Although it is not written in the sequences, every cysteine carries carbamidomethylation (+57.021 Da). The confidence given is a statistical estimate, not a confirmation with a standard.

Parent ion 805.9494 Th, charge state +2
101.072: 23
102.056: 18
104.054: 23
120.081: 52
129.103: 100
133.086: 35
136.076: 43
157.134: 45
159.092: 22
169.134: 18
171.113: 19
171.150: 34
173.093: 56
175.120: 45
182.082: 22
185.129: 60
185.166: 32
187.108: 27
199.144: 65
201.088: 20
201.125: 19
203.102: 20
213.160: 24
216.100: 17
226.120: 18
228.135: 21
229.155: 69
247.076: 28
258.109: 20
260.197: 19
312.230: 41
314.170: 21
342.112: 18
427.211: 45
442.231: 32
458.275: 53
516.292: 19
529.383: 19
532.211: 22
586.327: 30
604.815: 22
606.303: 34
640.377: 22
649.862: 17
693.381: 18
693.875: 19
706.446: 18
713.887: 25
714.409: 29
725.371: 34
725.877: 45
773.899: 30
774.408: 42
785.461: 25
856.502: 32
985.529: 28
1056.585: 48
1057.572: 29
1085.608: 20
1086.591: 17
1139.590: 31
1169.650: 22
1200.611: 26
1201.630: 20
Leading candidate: LAEQLAEAAKQPSVR [0.99]
Calculated monoisotopic mass: 1609.8788 Da
Error: +3.4 ppm
Backbone bonds with an ion: 10 of 14
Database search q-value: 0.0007
From protein: Exocyst component Exo84 C-terminal domain-containing protein (AXG93_2997s1250, A0A176VRM7)
Observed mass: 1609.884 Da
Residues whose order the peaks leave open: L1-A2, A9-K10, P12-V14
Explained peaks:
185.129,b2
458.275,y4
1056.585,y10
157.134,a2
175.120,y1
442.231,b4
856.502,y8
586.327,y5
985.529,y9
785.461,y7
713.887,y13(2+)
101.072,immonium Q
1169.650,y11
314.170,b3
102.056,immonium E

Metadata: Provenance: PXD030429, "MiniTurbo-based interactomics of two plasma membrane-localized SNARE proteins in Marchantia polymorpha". This sample is of Marchantia polymorpha origin. Enzymatic digestion was performed using trypsin. Precursors were fragmented using HCD; instrument: Q Exactive.